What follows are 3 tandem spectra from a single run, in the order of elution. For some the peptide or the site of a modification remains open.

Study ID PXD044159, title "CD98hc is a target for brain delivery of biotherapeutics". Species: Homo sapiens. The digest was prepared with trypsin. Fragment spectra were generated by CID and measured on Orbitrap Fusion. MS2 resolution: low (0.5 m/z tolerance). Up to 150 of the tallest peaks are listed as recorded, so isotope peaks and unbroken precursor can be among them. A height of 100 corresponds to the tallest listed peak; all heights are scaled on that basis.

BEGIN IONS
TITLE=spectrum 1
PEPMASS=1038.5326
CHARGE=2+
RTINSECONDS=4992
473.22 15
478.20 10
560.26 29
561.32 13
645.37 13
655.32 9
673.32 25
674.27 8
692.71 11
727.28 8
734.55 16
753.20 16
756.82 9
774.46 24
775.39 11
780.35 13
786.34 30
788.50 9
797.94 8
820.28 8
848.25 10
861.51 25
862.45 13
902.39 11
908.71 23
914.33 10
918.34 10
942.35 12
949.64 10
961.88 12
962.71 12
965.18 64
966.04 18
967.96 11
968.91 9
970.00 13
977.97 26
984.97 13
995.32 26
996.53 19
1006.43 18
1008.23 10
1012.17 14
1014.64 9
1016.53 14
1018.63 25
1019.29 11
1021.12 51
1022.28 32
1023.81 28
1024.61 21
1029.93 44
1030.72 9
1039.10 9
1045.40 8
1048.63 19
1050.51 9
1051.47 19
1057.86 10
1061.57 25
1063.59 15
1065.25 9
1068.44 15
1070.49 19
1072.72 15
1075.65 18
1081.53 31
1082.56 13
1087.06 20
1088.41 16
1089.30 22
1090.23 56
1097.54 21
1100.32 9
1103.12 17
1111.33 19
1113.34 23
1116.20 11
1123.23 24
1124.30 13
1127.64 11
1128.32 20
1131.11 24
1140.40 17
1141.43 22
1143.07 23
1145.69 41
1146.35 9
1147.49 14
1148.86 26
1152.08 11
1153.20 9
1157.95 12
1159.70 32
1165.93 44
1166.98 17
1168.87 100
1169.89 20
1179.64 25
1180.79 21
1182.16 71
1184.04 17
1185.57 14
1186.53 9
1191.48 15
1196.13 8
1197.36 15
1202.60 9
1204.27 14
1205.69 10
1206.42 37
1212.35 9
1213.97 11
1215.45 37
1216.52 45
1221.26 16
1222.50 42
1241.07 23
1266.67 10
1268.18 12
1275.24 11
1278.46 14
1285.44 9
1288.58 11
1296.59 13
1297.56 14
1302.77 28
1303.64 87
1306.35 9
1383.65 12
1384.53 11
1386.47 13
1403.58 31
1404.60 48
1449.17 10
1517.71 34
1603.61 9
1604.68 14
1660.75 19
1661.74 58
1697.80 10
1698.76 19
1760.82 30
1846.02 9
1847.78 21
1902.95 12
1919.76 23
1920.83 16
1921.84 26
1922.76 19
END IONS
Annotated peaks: 473.22 = b3, 478.20 = y4, 560.26 = b4, 561.32 = b4 13C, 645.37 = a5, 655.32 = b5-H2O, 673.32 = b5, 674.27 = b5 13C, 774.46 = b6, 775.39 = b6 13C, 780.35 = y7, 861.51 = b7, 862.45 = b7 13C, 918.34 = b8, 995.32 = y9, 1063.59 = b9-H2O, 1081.53 = b9, 1082.56 = b9 13C, 1215.45 = y11, 1296.59 = b11, 1383.65 = b12, 1384.53 = b12 13C, 1403.58 = y13, 1603.61 = y15, 1660.75 = y16, 1697.80 = b15
Plausible peptides:
- (tmt)-SVGSITSGYSQSSQVFGR: secure, 99%
Elemental formula: C86[13C]4H143N24[15N]O31; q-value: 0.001; Source protein: Neurofilament light polypeptide (NEFL, P07196)

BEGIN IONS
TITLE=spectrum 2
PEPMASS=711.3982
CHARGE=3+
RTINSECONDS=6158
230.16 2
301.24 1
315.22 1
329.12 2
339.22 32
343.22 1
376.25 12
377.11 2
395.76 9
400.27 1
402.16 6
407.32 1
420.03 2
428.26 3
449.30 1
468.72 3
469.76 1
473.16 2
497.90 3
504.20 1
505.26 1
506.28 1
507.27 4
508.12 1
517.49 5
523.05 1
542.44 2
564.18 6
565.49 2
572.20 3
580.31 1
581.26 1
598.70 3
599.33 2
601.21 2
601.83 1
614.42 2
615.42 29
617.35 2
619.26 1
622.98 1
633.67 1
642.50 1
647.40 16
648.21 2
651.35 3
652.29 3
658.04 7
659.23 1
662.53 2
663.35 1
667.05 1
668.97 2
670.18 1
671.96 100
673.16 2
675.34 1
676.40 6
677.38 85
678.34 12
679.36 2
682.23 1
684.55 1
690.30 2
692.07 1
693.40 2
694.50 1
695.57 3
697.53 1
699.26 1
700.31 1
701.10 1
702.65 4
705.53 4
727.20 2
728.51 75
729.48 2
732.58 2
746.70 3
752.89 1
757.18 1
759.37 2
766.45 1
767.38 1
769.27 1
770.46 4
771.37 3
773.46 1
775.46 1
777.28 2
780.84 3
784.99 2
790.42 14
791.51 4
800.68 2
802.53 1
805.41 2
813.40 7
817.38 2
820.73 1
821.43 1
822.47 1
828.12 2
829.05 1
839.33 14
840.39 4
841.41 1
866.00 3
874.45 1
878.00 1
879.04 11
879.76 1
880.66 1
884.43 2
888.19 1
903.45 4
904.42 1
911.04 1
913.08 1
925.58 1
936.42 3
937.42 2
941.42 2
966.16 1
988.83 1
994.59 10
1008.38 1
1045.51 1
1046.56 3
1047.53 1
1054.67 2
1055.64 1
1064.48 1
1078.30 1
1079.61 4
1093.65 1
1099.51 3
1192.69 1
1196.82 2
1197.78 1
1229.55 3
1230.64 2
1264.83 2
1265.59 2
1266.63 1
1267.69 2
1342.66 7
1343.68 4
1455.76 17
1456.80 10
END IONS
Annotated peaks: 339.22 = y4^2, 376.25 = y1, 377.11 = y1 13C, 395.76 = y5^2, 402.16 = b2, 468.72 = b8^2, 507.27 = y2, 508.12 = y2 13C, 564.18 = y3, 572.20 = b4, 615.42 = b11^2, 647.40 = y10^2, 651.35 = b5-H2O, 671.96 = b12^2, 677.38 = y4, 678.34 = y4 13C, 728.51 = b13^2, 780.84 = y13^2, 784.99 = b14^2, 790.42 = y5, 791.51 = y5 13C, 813.40 = b15^2, 839.33 = b7, 840.39 = b7 13C, 866.00 = y15^2, 879.04 = b16^2, 903.45 = y6, 904.42 = y6 13C, 936.42 = b8, 937.42 = b8 13C, 1099.51 = y8, 1229.55 = b11, 1230.64 = b11 13C, 1342.66 = b12, 1343.68 = b12 13C, 1455.76 = b13, 1456.80 = b13 13C
Plausible peptides:
- (tmt)-GDP(ox)GPP(ox)GPPPVILP(ox)GMK(tmt): favoured, 75%
- something unlisted: outside chance, 25%

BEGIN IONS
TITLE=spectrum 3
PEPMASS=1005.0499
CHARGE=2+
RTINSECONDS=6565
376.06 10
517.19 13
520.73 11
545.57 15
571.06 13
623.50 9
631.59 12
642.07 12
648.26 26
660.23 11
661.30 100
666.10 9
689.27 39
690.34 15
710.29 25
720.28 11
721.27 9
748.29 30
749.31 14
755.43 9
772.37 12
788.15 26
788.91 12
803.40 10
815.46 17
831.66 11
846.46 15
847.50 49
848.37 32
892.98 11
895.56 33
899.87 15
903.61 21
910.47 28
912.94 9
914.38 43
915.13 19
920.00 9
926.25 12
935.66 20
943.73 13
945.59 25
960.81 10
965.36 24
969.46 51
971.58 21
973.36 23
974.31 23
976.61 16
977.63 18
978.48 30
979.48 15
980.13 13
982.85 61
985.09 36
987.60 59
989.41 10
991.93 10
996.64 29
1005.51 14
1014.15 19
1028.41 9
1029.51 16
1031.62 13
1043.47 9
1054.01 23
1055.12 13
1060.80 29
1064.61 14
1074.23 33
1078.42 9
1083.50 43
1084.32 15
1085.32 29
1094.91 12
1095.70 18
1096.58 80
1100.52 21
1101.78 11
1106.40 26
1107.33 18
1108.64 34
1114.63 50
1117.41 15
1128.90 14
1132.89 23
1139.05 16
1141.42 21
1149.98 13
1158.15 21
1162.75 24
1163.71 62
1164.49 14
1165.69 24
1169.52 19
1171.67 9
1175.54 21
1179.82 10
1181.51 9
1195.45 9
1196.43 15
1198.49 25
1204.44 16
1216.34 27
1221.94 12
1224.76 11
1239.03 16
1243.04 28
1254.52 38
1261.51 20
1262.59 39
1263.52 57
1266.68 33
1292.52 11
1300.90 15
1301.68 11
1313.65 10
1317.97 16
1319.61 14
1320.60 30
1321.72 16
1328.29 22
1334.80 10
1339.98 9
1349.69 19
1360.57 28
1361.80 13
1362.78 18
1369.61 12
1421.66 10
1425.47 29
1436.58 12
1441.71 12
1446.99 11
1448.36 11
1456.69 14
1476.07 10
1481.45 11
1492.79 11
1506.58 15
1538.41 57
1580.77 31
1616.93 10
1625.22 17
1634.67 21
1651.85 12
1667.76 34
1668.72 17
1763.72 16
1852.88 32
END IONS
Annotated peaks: 376.06 = y1, 517.19 = b3, 648.26 = b4, 689.27 = y4, 690.34 = y4 13C, 846.46 = b6, 903.61 = y6, 977.63 = b7, 1106.40 = b8, 1107.33 = b8 13C, 1163.71 = y8, 1204.44 = b9-NH3, 1262.59 = y9, 1320.60 = b10, 1321.72 = b10 13C, 1360.57 = b11-NH3, 1492.79 = y11
Plausible peptides:
- (tmt)-ISSMVVMEN(deam)VGQQK(tmt): outside chance, 30%
- something unlisted: favoured, 70%